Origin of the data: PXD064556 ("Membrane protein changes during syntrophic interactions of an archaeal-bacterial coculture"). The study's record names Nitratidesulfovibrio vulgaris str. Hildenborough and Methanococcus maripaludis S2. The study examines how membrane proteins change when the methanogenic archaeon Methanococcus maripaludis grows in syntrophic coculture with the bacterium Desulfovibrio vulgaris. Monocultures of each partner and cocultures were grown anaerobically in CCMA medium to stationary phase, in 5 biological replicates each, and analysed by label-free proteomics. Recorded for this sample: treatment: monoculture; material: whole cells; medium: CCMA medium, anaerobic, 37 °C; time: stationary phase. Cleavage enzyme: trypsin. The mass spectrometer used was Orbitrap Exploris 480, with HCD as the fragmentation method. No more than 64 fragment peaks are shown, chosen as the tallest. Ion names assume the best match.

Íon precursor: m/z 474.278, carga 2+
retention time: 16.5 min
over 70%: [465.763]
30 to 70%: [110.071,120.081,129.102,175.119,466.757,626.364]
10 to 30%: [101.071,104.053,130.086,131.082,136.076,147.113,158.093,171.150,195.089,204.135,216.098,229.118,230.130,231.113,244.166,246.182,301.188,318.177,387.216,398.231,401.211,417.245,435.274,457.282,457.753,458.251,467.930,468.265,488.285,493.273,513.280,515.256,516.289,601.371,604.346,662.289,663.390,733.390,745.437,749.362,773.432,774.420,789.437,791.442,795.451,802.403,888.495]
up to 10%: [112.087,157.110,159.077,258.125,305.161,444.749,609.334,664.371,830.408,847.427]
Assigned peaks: 175.12 is y1 +R, 435.27 is y3 +LF, 663.39 is y5 +VE, 791.44 is y6 +Q, 513.28 is b4, 626.36 is b5 +L, 773.43 is b6 +F, 387.22 is b6 2+, 157.11 is y1-H2O, 158.09 is y1-NH3, 305.16 is y2-NH3, 774.42 is y6-NH3, 609.33 is b5-NH3, 745.44 is a6, 465.76 is p-NH3 2+, 101.07 is imm. Q, 112.09 is imm. R-NH3, 120.08 is imm. F
Match: RQVELFR 98%
PTMs: none | Molecular formula: C42H70N14O11 | Monoisotopic mass: 946.5348 Da | Explained intensity: 35% | Bonds covered: 5 of 6 | Precursor neutral mass: 946.541 Da | Residues the ladder does not order: V3-E4
Likely also present: QFIVHGHIAVNGK (3+, m/z 473.93): 147.11 is y1, 204.14 is y2, 318.18 is y3, 417.25 is y4, 488.29 is b4, 601.37 is y6, 795.45 is y8